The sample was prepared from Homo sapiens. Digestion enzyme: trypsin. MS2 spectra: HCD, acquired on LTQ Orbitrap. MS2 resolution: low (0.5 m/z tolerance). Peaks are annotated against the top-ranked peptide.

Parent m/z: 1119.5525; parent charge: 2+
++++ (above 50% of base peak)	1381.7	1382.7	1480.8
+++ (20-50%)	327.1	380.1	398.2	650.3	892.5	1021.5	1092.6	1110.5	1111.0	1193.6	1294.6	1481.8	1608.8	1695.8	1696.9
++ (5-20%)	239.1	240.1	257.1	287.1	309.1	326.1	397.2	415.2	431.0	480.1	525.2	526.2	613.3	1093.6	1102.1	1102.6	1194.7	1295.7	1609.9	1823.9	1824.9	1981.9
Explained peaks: 239.1 [b2-18], 240.1 [b2-17], 257.1 [b2], 326.1 [b3-18], 327.1 [b3-17], 397.2 [b4-18], 398.2 [b4-17], 415.2 [b4], 525.2 [b5-18], 526.2 [b5-17], 613.3 [b6-17], 650.3 [y6], 892.5 [y8], 1021.5 [y9], 1092.6 [y10], 1093.6 [y10 M+1], 1111.0 [prec-18^2], 1193.6 [y11], 1194.7 [y11 M+1], 1294.6 [y12], 1295.7 [y12 M+1], 1381.7 [y13], 1382.7 [y13 M+1], 1480.8 [y14], 1481.8 [y14 M+1], 1608.8 [y15], 1609.9 [y15 M+1], 1695.8 [y16], 1696.9 [y16 M+1], 1823.9 [y17], 1824.9 [y17 M+1], 1981.9 [y19]
Peptide matches: {"QQSAQSQVSTTAENKTTTTAR": 0.99}
Precursor mass error: +0.9 ppm
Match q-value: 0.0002
Measured neutral mass: 2237.090 Da
Residues whose order the peaks leave open: S3-A4, N14-K15, T16-R21